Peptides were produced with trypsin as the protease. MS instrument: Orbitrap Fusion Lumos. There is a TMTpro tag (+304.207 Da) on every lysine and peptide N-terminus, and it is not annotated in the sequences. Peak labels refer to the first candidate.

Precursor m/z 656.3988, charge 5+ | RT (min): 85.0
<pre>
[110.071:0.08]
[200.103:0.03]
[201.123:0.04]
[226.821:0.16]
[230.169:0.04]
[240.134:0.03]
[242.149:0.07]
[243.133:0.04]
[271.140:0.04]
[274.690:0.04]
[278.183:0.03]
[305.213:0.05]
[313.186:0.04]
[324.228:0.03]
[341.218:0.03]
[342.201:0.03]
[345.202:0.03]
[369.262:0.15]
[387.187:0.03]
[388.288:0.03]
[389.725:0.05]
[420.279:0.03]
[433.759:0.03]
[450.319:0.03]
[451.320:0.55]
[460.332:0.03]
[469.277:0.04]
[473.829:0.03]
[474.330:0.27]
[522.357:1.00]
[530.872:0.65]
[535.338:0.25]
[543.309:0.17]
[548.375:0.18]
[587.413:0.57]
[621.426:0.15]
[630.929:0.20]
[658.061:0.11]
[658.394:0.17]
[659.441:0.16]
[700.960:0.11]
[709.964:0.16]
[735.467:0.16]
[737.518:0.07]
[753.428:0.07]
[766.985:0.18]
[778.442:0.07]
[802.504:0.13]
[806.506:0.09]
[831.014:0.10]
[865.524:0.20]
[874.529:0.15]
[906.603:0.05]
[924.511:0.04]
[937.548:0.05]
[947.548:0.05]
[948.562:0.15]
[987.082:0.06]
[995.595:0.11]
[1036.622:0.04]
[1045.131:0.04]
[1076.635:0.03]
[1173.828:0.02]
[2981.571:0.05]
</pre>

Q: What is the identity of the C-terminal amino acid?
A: Lysine, written K.

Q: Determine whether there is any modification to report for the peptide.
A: No, nothing to report.

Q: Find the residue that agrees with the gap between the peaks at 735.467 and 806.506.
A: A gap of 71.039 fits alanine (A), residue mass 71.037.

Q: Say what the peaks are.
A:
- y1, 451.320
- y2, 522.357
- y3, 621.426
- y4, 735.467
- y5, 806.506
- y8, 1076.635
- b1, 737.518
- b1++, 369.262
- b3++, 474.330
- b4++, 530.872
- b5, 1173.828
- b5++, 587.413
- b6++, 630.929
- b7++, 659.441
- b8++, 709.964
- b9++, 766.985
- b10++, 802.504
- b11++, 831.014
- b12++, 874.529
- b14++, 995.595
- b15++, 1045.131
- b8-H2O++, 700.960
- b12-H2O++, 865.524
- b14-NH3++, 987.082
- b15-NH3++, 1036.622
- internal QA, 200.103
- internal IS, 201.123
- internal IQ, 242.149
- internal LE, 243.133
- internal QAA, 271.140
- internal IQA, 313.186
- internal PLI, 324.228
- internal VIQ, 341.218
- internal LEV, 342.201
- internal GSLE, 387.187
- tag ion, 305.213

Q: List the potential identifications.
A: {"KPLIISGTNAGSLEVIQAAANVAK": "99%"}

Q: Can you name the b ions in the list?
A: b1, b3, b4, b5, b6, b7, b8, b9, b10, b11, b12, b14 and b15.

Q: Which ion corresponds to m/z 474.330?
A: m/z 474.330, ion b3++, the first 3 residues (KPL), charge 2+.